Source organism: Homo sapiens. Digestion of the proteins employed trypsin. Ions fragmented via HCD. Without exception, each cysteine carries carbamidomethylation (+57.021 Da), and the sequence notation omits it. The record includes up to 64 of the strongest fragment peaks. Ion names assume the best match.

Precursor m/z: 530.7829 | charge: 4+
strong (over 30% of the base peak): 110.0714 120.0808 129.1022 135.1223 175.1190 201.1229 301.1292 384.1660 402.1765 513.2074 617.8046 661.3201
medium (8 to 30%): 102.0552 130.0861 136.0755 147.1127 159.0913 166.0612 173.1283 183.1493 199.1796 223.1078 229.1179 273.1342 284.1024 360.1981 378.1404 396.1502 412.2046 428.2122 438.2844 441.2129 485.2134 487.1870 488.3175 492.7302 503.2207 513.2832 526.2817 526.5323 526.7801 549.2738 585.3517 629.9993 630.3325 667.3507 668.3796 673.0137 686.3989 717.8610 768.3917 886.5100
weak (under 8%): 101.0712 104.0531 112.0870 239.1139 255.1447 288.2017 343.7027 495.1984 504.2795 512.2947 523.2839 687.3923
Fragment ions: 175.1190 = y1 +R | 360.1981 = y3 +GQ | 768.3917 = y6 +HRD | 428.2122 = y7++ +S | 492.7302 = y8++ +E | 549.2738 = y9++ +L | 617.8046 = y10++ +H | 412.2046 = y10+++ | 661.3201 = y11++ +S | 441.2129 = y11+++ | 717.8610 = y12++ +L | 438.2844 = b4 | 585.3517 = b5 +F | 686.3989 = b6 +T | 343.7027 = b6++ | 886.5100 = b8 +LS | 512.2947 = b9++ +H | 668.3796 = b6-H2O | 526.2817 = precursor-H2O++++ | 526.5323 = precursor-NH3++++ | 101.0712 = immonium Q | 102.0552 = immonium E | 110.0714 = immonium H | 112.0870 = immonium R-NH3 | 120.0808 = immonium F | 526.7801 = precursor-NH3++++ iso1
First choice: RLPAFTLSHLESHRDGQR
Probability correct: 99%
Mods: none; Calculated monoisotopic mass: 2119.1035 Da; Precursor mass error: -0.5 ppm; Protein: BOS complex subunit NCLN (NCLN, Q969V3); Residues: 379-396; Organism: Homo sapiens; Measured neutral mass: 2119.102 Da; Residues whose order the peaks leave open: R1-A4, H13-D15, G16-Q17